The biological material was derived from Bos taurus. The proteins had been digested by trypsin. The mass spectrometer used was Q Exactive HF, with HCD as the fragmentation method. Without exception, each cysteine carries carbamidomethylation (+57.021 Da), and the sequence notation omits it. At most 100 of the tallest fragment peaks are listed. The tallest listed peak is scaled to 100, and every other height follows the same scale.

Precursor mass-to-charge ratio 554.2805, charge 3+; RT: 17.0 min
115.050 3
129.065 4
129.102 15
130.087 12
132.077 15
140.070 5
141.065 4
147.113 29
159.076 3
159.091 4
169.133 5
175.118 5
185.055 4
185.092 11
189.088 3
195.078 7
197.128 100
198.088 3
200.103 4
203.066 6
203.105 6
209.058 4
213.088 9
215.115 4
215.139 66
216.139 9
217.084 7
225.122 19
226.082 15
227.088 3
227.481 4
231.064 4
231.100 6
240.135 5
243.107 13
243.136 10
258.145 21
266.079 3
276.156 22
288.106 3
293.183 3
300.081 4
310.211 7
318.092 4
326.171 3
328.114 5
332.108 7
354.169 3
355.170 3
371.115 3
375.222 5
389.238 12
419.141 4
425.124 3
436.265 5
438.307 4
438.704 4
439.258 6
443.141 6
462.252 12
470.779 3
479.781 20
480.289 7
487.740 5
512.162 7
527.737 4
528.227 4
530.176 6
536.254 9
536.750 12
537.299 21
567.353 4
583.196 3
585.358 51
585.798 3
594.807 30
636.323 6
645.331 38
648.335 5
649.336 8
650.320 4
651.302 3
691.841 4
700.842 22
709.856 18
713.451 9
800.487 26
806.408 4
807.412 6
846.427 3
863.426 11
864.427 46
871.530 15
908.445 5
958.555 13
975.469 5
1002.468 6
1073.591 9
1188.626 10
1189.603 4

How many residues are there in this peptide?
The peptide is 15 residues long.

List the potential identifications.
ELETDDSASKPVLEK, 99%

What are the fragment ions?
ion	m/z
y1	147.113
y2	276.156
y3	389.238
y5	585.358
y5++	293.183
y6	713.451
y7	800.487
y8	871.530
y8++	436.265
y9	958.555
y9++	479.781
y10	1073.591
y10++	537.299
y11	1188.626
y11++	594.807
y12++	645.331
y13++	709.856
b2	243.136
y1-H2O	129.102
y1-NH3	130.087
y2-H2O	258.145
y5-H2O	567.353
y9-H2O++	470.779
y11-H2O++	585.798
y12-H2O++	636.323
y13-H2O++	700.842
b2-H2O	225.122
b3-H2O	354.169
a2	215.139
internal SA-H2O	141.065
internal SA	159.076
internal PV-CO	169.133
internal DS-H2O	185.055
internal PV	197.128
internal DS	203.066
internal DDS-H2O	300.081
internal PVL	310.211
internal DDS	318.092
internal TDD	332.108
internal TDDS	419.141
internal KPVL	438.307
internal PVLE	439.258
a2 13C	216.139
Apparently also in the isolation window: NQGGTWSVEK, 2+, precursor 553.27. Ions: b2 243.107, y3 375.222, y4 462.252, y5 648.335, y7 806.408, y8 863.426